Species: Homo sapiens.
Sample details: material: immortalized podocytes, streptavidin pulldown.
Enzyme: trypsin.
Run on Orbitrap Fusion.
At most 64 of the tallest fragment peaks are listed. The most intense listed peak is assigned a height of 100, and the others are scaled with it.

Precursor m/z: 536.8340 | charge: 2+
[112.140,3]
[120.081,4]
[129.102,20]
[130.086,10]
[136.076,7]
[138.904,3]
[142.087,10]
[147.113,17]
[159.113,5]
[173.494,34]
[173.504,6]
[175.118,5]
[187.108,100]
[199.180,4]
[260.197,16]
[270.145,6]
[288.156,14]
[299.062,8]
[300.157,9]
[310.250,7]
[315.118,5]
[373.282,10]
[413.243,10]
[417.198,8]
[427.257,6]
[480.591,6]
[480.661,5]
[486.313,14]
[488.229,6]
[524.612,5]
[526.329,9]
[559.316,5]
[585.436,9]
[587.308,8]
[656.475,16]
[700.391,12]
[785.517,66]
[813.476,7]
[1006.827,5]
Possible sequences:
1. TK[Carboxymethyl]EAVLLLK (confidence 75%)
Neutral mass: 1071.653 Da
Peak identities: 129.10 y1-H2O | 130.09 y1-NH3 | 147.11 y1 | 260.20 y2 | 270.15 b2-H2O | 288.16 b2 | 300.16 int. EAV | 373.28 y3 | 413.24 int. EAVL | 417.20 b3 | 486.31 y8²⁺ | 585.44 y5 | 587.31 b5 | 656.48 y6 | 700.39 b6 | 785.52 y7 | 813.48 b7